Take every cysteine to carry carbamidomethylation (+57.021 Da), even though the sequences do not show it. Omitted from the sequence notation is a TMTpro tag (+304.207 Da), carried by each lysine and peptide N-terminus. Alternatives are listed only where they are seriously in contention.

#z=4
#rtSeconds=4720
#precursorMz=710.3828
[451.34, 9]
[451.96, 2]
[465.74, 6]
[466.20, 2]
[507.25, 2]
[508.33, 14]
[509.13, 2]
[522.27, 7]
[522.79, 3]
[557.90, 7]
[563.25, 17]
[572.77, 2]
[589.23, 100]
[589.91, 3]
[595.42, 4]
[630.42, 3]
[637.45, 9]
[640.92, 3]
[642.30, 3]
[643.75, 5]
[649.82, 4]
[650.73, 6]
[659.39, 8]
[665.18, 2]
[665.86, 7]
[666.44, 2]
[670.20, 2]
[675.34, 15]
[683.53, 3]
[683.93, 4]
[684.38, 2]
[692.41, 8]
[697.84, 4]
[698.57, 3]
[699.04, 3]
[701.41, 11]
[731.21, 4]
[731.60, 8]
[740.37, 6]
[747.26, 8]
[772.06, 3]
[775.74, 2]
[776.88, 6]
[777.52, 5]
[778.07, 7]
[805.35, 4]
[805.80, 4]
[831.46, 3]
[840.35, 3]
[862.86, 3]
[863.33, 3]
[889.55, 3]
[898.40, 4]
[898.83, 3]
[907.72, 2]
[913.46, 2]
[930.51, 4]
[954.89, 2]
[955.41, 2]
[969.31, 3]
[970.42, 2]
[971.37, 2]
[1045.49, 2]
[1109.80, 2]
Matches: {"VIEGQVLADGPATEEGEM(ox)ALGK": 0.90}
Modified residues: oxidation on M18 | Theoretical neutral mass: 2837.4978 Da | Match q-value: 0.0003 | Organism: Streptomyces formicae | Precursor neutral mass: 2837.502 Da | Order not fixed by the main ion series: V1-Q5, L7-M18, A19-L20
Fragment assignments: 451.34 is y(1); 508.33 is y(2); 509.13 is y(2) isotope; 675.34 is y(4)-NH3 or a(4); 692.41 is y(4); 831.46 is b(5); 930.51 is b(6)

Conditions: Sample origin: Streptomyces formicae. The enzyme used for digestion was trypsin. Fragment spectra were generated by CID and measured on Orbitrap Eclipse. Fragment masses are of low resolution, good to about 0.5 m/z.